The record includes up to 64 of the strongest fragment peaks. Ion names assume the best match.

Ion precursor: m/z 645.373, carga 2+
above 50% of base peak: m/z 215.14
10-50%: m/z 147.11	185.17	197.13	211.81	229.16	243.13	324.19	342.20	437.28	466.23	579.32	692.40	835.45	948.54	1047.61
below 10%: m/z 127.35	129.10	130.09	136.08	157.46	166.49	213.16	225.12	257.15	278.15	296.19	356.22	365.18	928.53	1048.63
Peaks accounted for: y(1) +K at 147.11; y(2) +M at 278.15; y(3) +S at 365.18; y(4) +T at 466.23; y(5) +L at 579.32; y(6) +I at 692.40; y(7) +E[+14.0157] at 835.45; y(8) +L at 948.54; y(9) +V at 1047.61; b(2) +EI at 243.13; b(3) +V at 342.20; y(1)-H2O at 129.10; y(1)-NH3 at 130.09; b(2)-H2O at 225.12; b(3)-H2O at 324.19; b(4)-H2O at 437.28; a(2) at 215.14; internal LE[+14.0157]-CO at 229.16; internal LE[+14.0157] at 257.15; internal VLE[+14.0157] at 356.22
Best hit: EIVLE[+14.0157]ILTSMK
Conf.: high, 90%
Formula: C58H104N12O18S
Cleavages seen: 9 of 10
Protein match: Delta-aminolevulinic acid dehydratase (hemB, P30950)
Order not shown by the fragments: E1-I2

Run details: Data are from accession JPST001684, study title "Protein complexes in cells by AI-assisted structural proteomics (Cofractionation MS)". The sample was sourced from Bacillus subtilis subsp. subtilis str. 168. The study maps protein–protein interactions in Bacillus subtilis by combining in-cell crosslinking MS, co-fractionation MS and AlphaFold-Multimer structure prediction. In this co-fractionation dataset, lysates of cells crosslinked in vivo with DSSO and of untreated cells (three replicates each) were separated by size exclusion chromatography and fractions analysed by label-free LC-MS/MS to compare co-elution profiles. Sample conditions: strain: 168. Proteolytic enzyme: trypsin. Spectra from Q Exactive.